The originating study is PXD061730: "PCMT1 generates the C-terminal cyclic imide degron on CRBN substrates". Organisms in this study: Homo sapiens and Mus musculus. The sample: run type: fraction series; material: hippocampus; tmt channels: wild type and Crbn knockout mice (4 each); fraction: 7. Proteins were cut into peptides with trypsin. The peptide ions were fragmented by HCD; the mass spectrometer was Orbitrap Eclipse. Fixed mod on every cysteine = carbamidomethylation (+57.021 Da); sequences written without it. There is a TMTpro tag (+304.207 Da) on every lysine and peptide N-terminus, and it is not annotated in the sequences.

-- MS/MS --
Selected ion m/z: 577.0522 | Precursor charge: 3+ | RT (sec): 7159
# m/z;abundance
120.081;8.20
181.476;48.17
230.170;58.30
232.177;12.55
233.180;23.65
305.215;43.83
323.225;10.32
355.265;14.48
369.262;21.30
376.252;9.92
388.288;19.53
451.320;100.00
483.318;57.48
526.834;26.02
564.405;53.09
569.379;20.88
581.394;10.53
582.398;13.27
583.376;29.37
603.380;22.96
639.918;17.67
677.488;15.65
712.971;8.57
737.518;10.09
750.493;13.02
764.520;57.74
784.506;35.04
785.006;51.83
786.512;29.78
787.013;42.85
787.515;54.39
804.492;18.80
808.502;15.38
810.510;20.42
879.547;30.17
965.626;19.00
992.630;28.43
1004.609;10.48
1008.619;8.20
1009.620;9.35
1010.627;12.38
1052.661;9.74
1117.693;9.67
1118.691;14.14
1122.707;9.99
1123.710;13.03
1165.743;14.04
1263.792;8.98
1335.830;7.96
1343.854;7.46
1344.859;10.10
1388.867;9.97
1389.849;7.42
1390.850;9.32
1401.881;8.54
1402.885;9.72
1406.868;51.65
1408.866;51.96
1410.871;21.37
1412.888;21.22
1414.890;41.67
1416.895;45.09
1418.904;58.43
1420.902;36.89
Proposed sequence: KIDSLLK
Confidence in the match: 45%
Next best: KLDSLLK [30%]; KLDSLIK [20%]
The I/L forms fit the peaks equally well.
Neutral mass: 1728.135 Da
What each peak is (best match):
- 305.215: tag ion
- 369.262: b1^2+
- 451.320: y1
- 483.318: b3^2+
- 526.834: b4^2+
- 564.405: y2
- 583.376: b5^2+
- 639.918: b6^2+
- 677.488: y3
- 737.518: b1
- 764.520: y4
- 879.547: y5
- 965.626: b3
- 992.630: y6
- 1052.661: b4
- 1165.743: b5